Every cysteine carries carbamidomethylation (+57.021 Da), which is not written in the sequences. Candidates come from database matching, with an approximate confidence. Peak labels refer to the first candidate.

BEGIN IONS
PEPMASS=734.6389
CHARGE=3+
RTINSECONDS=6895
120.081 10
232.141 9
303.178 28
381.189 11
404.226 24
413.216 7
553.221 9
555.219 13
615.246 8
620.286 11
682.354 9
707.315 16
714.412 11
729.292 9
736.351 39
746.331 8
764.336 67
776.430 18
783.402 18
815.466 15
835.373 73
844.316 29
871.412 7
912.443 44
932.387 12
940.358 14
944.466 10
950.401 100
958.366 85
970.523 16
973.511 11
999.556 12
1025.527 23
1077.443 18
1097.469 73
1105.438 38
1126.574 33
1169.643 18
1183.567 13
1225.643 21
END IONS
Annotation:
- 120.081: imm F
- 232.141: y2
- 553.221: b11 2+
- 615.246: b6
- 620.286: y5
- 707.315: y6
- 729.292: b8
- 746.331: y7-H2O
- 764.336: y7
- 835.373: y8
- 844.316: b9
- 932.387: y9-H2O
- 940.358: b10-H2O
- 950.401: y9
- 958.366: b10
- 1077.443: a11
- 1097.469: y10
- 1105.438: b11
Best hit: HAFDGSGGDNFFDAGSCIDGR
Reliability: very strong
Elemental formula: C92H128N28O34S; Calculated monoisotopic mass: 2200.8868 Da; Precursor mass error: +3.6 ppm; Share of listed intensity explained: 59%; Source protein: Adenylosuccinate lyase, putative (BN1205_028510, B6KRK8); Protein positions: 609-629; Protein's organism: Toxoplasma gondii; Neutral mass: 2200.895 Da; Order not fixed by the main ion series: H1-S6, C17-D19, G20-R21
Another precursor seems to contribute: EIVTLETYGSLSR/2 at m/z 734.39, with y6 682.354, y7 783.402, y8 912.443, y9 1025.527, y10 1126.574, y11 1225.643

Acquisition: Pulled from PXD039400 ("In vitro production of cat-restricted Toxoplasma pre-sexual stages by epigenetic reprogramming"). The study's record names Homo sapiens and Toxoplasma gondii RH. Experimental condition: strain: RH AP2XII-1 mAID / AP2XI-2 mAID; material: infected human foreskin fibroblast cells; genotype: AP2XII-1 and AP2XI-2 conditional double knockdown (auxin-inducible degron); treatment: indole-3-acetic acid (AP2 depletion); time: 48 h; medium: DMEM with 10% fetal bovine serum. The protease used was trypsin. Analysis was carried out on Q Exactive HF.